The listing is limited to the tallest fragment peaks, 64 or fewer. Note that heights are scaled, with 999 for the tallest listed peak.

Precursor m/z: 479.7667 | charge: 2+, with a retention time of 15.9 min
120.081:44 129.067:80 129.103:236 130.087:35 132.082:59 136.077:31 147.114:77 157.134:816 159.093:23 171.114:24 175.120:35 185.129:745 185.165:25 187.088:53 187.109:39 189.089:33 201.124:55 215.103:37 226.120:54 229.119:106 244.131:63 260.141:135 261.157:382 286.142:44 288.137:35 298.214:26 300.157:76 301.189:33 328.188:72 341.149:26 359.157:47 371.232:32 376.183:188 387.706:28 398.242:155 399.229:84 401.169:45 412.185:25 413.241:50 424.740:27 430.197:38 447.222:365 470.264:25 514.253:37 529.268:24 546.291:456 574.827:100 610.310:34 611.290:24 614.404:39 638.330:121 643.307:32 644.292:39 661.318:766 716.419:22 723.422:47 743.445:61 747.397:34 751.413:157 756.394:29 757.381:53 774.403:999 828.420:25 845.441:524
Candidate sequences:
1. LALDVADNK | 99%
Theoretical neutral mass: 957.5131 Da | Precursor error: +6.0 ppm | Intensity explained: 81% | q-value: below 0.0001 | Measured neutral mass: 957.519 Da | Residues the ladder does not order: none
Peak annotations:
- 774.403: y7
- 157.134: a2
- 661.318: y6
- 185.129: b2
- 845.441: y8
- 546.291: y5
- 261.157: y2
- 447.222: y4
- 129.103: y1-H2O
- 376.183: y3
- 229.119: int. LD
- 399.229: int. ALDV
- 147.114: y1
- 300.157: int. ALD
- 328.188: int. LDV
- 244.131: y2-NH3
- 201.124: int. LD-CO
- 757.381: y7-NH3
- 413.241: b4
- 359.157: y3-NH3
- 401.169: int. DVAD
- 286.142: int. DVA
- 187.109: int. DV-CO
- 644.292: y6-NH3
- 430.197: y4-NH3
- 215.103: int. DV
- 130.087: y1-NH3
- 643.307: y6-H2O
- 756.394: y7-H2O
- 387.706: y7²⁺
- 298.214: b3
- 828.420: y8-NH3
- 171.114: int. VA
- 529.268: y5-NH3

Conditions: The sample analysed here came from Acididesulfobacillus acetoxydans. Enzyme used for proteolysis: trypsin. Spectra from Orbitrap Exploris 480, fragmentation method HCD.